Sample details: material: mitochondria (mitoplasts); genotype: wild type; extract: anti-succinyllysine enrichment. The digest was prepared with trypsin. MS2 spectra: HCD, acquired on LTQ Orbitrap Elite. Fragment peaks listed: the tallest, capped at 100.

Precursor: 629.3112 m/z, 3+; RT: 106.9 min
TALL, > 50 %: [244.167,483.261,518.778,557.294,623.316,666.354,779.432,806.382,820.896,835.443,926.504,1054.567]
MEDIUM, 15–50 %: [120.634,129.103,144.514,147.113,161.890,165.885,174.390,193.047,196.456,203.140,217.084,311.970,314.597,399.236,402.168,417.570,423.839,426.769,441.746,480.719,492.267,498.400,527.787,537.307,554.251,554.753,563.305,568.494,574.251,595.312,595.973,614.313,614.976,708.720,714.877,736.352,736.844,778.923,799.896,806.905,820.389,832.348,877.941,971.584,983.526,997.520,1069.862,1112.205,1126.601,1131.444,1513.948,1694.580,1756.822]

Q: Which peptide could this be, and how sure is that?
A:
#1 TDNKDEEKFIENYLK	0.99

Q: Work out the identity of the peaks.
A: 779.432 [y6+]; 926.504 [y7+]; 623.316 [prec-H2O+++]; 557.294 [y13+++]; 835.443 [y13++]; 666.354 [y5+]; 129.103 [y1-H2O+]; 217.084 [b2+]; 147.113 [y1+]; 832.348 [b7+]; 554.251 [b9++]; 574.251 [b5+]; 537.307 [y4+]; 480.719 [b8++]